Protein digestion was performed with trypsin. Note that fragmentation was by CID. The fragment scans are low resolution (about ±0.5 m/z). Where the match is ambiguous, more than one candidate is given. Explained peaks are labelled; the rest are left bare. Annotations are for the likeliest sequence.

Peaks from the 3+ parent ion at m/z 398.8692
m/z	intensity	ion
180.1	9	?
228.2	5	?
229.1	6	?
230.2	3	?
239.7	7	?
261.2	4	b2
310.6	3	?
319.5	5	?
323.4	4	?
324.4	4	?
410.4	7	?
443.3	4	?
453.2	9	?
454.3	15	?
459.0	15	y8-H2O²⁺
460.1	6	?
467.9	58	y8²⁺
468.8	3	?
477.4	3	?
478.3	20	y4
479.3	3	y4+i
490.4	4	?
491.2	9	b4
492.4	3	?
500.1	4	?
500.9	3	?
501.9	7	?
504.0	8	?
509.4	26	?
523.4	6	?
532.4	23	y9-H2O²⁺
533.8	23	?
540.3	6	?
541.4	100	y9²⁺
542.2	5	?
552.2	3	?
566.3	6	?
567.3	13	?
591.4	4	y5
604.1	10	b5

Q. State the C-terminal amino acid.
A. Lysine (K)

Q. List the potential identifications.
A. IM(+15.99)DDLIHHGK
Confidence: confident

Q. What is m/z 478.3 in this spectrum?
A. For m/z 478.3, the assignment is y4: the last 4 residues (HHGK), charge 1+.